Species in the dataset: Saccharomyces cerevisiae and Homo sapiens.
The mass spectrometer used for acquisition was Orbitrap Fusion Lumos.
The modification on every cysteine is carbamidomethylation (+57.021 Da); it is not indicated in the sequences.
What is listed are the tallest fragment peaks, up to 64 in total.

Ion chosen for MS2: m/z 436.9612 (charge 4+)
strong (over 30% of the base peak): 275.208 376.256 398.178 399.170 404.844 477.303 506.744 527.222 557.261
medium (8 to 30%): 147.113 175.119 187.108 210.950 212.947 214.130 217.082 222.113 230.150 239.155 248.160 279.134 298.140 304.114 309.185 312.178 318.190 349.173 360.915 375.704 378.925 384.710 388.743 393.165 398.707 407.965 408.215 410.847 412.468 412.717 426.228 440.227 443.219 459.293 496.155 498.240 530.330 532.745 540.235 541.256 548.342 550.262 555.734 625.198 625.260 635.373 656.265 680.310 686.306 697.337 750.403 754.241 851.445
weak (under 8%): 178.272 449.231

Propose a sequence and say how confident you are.
#1 NNRS[Phospho]KDVTDSATTKK (confidence 99%)

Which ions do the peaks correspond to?
y1+: 147.11
y2+: 275.21
y3+: 376.26
y4+: 477.30
y4++: 239.16
y5+: 548.34
y6+: 635.37
y6++: 318.19
y7+: 750.40
y7++: 375.70
y8+: 851.45
y8++: 426.23
b9++: 555.73
y4-H2O+: 459.29
y4-H2O++: 230.15
y5-H2O+: 530.33
y6-H2O++: 309.19
b6-H3PO4+: 697.34
b6-H3PO4++: 349.17
b7-H3PO4++: 398.71
b8-H3PO4++: 449.23
b9-H3PO4++: 506.74
b10-H3PO4++: 550.26
precursor-H3PO4++++: 412.47
TD internal: 217.08
TDS internal: 304.11
precursor-H3PO4++++ 13C: 412.72

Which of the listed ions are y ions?
y1, y2, y3, y4, y5, y6, y7 and y8.

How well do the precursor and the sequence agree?
The computed m/z is 436.9611; the error is therefore +0.3 ppm.

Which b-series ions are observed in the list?
b9.

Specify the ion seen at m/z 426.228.
m/z 426.228 is identified as y8++, representing the last 8 residues (TDSATTKK), charge 2+.